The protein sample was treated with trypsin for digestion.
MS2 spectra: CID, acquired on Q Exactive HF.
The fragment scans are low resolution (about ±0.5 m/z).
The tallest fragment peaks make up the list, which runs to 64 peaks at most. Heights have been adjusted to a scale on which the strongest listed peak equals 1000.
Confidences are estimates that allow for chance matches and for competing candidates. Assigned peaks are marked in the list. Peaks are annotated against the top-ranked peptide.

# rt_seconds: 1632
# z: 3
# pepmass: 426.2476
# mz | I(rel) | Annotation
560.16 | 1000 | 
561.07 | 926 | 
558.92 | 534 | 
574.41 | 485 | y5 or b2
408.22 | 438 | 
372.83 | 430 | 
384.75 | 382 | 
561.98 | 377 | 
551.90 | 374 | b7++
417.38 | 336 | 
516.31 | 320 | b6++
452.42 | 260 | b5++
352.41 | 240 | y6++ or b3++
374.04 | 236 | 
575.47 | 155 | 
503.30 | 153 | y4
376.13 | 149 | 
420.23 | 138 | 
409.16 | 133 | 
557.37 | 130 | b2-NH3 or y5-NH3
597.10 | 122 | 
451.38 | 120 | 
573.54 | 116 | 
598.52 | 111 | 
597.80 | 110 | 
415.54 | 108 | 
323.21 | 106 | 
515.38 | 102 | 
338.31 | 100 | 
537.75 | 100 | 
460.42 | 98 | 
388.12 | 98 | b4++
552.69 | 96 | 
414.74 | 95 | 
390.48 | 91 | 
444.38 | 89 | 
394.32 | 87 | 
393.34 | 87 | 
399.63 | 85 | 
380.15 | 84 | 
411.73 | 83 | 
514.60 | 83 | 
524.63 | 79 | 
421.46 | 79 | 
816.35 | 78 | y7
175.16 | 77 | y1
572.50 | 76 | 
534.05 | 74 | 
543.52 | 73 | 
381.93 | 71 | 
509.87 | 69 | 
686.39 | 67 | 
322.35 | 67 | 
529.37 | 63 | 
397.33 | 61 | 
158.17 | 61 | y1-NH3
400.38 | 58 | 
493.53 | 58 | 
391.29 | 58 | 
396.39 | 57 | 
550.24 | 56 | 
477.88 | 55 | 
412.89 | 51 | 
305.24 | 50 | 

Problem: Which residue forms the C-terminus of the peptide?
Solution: Arginine (R).

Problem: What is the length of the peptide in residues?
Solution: The peptide has 8 residues.

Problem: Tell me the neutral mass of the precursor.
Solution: From (m/z − 1.00728) × 3 we get 1275.721 Da.

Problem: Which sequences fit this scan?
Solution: [TMTpro]-RLEAEQAR (99%)

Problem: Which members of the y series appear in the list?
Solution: y1, y4 and y7.

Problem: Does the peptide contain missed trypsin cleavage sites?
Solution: Yes, 1; the enzyme did not cut after R1.

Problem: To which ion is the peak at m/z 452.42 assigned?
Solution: At m/z 452.42: b5++, corresponding to the first 5 residues (RLEAE), charge 2+.

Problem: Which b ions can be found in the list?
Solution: b4, b5, b6 and b7.